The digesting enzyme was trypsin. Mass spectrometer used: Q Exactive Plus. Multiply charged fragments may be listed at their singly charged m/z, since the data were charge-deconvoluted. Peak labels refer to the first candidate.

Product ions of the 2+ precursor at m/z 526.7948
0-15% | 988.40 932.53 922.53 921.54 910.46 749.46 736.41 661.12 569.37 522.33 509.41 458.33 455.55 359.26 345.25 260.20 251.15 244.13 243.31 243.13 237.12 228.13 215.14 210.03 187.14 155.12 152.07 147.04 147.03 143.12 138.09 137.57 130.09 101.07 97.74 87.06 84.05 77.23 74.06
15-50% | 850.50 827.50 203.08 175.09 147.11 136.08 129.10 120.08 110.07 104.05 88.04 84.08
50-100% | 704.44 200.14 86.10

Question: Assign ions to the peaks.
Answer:
immonium T: 74.06
immonium Q-NH3: 84.05
immonium K-NH3: 84.08
immonium L/I: 86.10
immonium Q: 101.07
immonium M: 104.05
y1-H2O: 129.10
y1-NH3: 130.09
immonium Y: 136.08
y1: 147.11
a2: 175.09
b2: 203.08
y3: 345.25
y4: 458.33
y5-NH3: 569.37
y6: 749.46
y7: 850.50
y8: 921.54

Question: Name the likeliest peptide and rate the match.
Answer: MATYQIVVK
Posterior probability: 99%

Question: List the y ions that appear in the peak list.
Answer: y1, y3, y4, y6, y7 and y8.

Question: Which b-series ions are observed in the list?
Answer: b2.